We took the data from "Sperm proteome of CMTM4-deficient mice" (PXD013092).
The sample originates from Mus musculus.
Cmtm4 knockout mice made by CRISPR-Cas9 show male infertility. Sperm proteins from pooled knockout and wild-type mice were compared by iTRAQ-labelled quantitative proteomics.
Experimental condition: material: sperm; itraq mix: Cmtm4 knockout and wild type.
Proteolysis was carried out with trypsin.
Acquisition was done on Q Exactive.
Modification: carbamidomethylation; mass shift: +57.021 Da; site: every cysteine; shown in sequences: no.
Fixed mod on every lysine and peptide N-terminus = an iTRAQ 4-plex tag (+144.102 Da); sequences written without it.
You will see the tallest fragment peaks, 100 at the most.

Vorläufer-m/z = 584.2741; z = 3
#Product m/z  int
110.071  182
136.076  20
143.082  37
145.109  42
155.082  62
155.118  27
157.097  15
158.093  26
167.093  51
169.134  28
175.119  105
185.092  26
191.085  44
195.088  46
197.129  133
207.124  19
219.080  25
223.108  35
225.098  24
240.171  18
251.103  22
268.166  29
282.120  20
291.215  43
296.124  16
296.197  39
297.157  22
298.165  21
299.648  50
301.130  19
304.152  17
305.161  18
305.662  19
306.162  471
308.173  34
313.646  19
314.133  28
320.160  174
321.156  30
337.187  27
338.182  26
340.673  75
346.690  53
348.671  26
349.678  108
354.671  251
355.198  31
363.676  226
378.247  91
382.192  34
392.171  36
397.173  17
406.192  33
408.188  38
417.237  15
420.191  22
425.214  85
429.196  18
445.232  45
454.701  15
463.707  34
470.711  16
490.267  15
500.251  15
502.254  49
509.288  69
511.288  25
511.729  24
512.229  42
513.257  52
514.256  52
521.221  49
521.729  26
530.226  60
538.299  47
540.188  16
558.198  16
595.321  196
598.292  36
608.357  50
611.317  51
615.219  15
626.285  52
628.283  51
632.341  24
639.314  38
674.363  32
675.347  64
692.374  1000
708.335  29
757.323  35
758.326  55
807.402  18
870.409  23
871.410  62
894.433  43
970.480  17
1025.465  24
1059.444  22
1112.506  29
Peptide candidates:
  YHGHSMSDPGISYR (confident, 99%)
Precursor error: -0.6 ppm; Intensity explained: 61%; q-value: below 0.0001; Organism: Mus musculus; Measured neutral mass: 1749.800 Da; Order taken from the database: none
Ions assigned: 175.119 -> y1 | 338.182 -> y2 | 425.214 -> y3 | 538.299 -> y4 | 595.321 -> y5 | 298.165 -> y5^2 | 692.374 -> y6 | 346.690 -> y6^2 | 807.402 -> y7 | 894.433 -> y8 | 1025.465 -> y9 | 1112.506 -> y10 | 308.173 -> b1 | 445.232 -> b2 | 502.254 -> b3 | 639.314 -> b4 | 320.160 -> b4^2 | 363.676 -> b5^2 | 429.196 -> b6^2 | 1059.444 -> b8 | 530.226 -> b8^2 | 158.093 -> y1-NH3 | 321.156 -> y2-NH3 | 408.188 -> y3-NH3 | 674.363 -> y6-H2O | 675.347 -> y6-NH3 | 708.335 -> b5-H2O | 354.671 -> b5-H2O^2 | 420.191 -> b6-H2O^2 | 463.707 -> b7-H2O^2 | 521.221 -> b8-H2O^2 | 417.237 -> a2 | 611.317 -> a4 | 155.082 -> internal PG | 167.093 -> internal HG-CO | 191.085 -> internal SM-CO | 195.088 -> internal HG | 219.080 -> internal SM | 223.108 -> internal SY-CO | 225.098 -> internal HS | 251.103 -> internal SY | 268.166 -> internal PGI | 282.120 -> internal GHS | 355.198 -> internal PGIS | 110.071 -> immonium H | 136.076 -> immonium Y | 145.109 -> cleaved tag